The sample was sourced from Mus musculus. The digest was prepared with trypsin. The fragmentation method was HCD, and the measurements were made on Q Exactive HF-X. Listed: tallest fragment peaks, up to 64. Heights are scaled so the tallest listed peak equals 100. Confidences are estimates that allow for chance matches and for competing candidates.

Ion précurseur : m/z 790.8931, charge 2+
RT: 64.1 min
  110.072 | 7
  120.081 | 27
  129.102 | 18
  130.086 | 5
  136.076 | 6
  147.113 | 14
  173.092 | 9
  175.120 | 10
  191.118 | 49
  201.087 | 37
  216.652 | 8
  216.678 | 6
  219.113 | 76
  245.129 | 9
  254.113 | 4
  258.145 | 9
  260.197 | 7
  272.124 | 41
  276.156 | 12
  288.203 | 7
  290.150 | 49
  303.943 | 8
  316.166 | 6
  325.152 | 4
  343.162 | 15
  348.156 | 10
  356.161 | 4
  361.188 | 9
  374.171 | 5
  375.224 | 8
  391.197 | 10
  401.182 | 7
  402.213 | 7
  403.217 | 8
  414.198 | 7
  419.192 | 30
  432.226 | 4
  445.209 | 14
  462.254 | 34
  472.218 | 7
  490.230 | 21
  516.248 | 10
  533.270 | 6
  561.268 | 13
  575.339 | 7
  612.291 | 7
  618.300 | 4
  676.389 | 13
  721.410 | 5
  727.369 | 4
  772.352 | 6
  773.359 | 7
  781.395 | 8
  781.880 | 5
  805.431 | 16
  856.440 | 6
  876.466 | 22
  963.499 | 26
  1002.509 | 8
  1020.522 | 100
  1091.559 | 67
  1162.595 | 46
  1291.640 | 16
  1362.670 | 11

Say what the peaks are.
147.113 (y1), 276.156 (y2), 375.224 (y3), 462.254 (y4), 575.339 (y5), 676.389 (y6), 805.431 (y7), 876.466 (y8), 963.499 (y9), 1020.522 (y10), 1091.559 (y11), 1162.595 (y12), 1291.640 (y13), 1362.670 (y14), 219.113 (b2), 290.150 (b3), 419.192 (b4), 490.230 (b5), 561.268 (b6), 129.102 (y1-H2O), 130.086 (y1-NH3), 258.145 (y2-H2O), 1002.509 (y10-H2O), 401.182 (b4-H2O), 472.218 (b5-H2O), 191.118 (a2), 391.197 (a4), 533.270 (a6), 173.092 (internal AE-CO), 201.087 (internal AE), 254.113 (internal AEA-H2O), 272.124 (internal AEA), 343.162 (internal AEAA), 348.156 (internal FAE), 120.081 (imm. F)

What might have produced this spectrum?
AFAEAAGSAETLSVEK (prob. 99%)

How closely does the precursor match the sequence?
We calculate m/z 790.8938, so the error is -0.8 ppm.